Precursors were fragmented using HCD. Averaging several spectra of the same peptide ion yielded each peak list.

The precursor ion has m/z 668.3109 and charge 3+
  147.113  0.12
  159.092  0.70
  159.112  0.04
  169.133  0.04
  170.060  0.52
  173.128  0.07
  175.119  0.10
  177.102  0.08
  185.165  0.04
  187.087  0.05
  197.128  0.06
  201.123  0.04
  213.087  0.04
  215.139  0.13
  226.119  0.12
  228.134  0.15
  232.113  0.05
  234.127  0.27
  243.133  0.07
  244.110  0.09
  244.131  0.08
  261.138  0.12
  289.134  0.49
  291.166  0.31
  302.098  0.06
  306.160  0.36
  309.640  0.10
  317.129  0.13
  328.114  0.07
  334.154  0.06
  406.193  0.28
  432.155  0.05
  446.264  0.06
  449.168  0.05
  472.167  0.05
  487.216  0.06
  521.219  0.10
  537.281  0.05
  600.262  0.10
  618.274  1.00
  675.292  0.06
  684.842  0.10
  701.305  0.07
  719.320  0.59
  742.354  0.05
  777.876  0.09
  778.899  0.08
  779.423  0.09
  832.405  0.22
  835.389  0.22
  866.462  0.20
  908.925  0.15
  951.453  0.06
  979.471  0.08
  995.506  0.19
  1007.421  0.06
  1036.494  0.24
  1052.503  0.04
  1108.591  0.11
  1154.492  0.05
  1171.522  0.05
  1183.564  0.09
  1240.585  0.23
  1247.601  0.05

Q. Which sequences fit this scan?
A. WFN(deam)ADKGFGFITPDDGSK, 99%

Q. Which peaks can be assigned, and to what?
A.
- y1 +K, 147.113
- y3 +GS, 291.166
- y4 +D, 406.193
- y5 +D, 521.219
- y6 +P, 618.274
- y6^2, 309.640
- y7 +T, 719.320
- y8 +I, 832.405
- y9 +F, 979.471
- y10 +G, 1036.494
- y11 +F, 1183.564
- y12 +G, 1240.585
- y13^2 +K, 684.842
- y14^2 +D, 742.354
- y15^2 +A, 777.876
- y16^2 +N(deam), 835.389
- y17^2 +F, 908.925
- b2 +WF, 334.154
- b10, 1171.522
- y6-H2O, 600.262
- y7-H2O, 701.305
- b3-NH3, 432.155
- b9-NH3, 1007.421
- b10-NH3, 1154.492
- a2, 306.160
- int(IT-H2O), 197.128
- int(PD), 213.087
- int(IT), 215.139
- int(DK), 244.131
- int(N(deam)AD), 302.098
- int(PDD), 328.114
- int(FN(deam)AD), 449.168
- int(PDDGS), 472.167
- W immonium, 159.092